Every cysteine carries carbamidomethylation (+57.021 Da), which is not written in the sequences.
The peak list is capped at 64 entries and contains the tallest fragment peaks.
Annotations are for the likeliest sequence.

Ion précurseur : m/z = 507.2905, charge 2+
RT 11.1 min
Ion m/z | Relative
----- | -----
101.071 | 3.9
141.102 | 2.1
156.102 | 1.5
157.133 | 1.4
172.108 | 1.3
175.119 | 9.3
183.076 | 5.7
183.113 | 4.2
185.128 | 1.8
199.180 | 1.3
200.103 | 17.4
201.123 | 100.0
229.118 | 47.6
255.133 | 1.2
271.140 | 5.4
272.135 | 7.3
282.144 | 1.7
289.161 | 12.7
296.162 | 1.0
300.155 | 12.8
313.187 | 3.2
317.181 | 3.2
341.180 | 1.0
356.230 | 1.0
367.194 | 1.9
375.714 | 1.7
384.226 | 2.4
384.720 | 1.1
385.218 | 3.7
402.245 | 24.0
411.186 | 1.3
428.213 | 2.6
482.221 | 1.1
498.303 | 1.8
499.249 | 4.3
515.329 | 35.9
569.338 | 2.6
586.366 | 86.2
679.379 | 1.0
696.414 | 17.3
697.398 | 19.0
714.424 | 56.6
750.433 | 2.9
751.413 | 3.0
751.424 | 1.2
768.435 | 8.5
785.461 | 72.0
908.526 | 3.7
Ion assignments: 175.119 = y1 +R, 289.161 = y2 +N, 402.245 = y3 +I, 515.329 = y4 +L, 586.366 = y5 +A, 714.424 = y6 +Q, 785.461 = y7 +A, 229.118 = b2 +DL, 300.155 = b3 +A, 428.213 = b4 +Q, 499.249 = b5 +A, 272.135 = y2-NH3, 385.218 = y3-NH3, 498.303 = y4-NH3, 569.338 = y5-NH3, 697.398 = y6-NH3, 768.435 = y7-NH3, 384.720 = y7-NH3²⁺, 282.144 = b3-H2O, 411.186 = b4-NH3, 482.221 = b5-NH3, 201.123 = a2, 157.133 = internal-LA-CO, 172.108 = internal-AQ-CO, 185.128 = internal-LA, 200.103 = internal-AQ, 271.140 = internal-AQA, 313.187 = internal-LAQ, 384.226 = internal-LAQA, 101.071 = Q immonium
Proposed sequence: DLAQALINR (0.99)
Modifications: none; Monoisotopic mass: 1012.5665 Da; Cleavages seen: 7 of 8; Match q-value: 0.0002

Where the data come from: Proteolytic enzyme: trypsin. Data were collected on Orbitrap Fusion Lumos.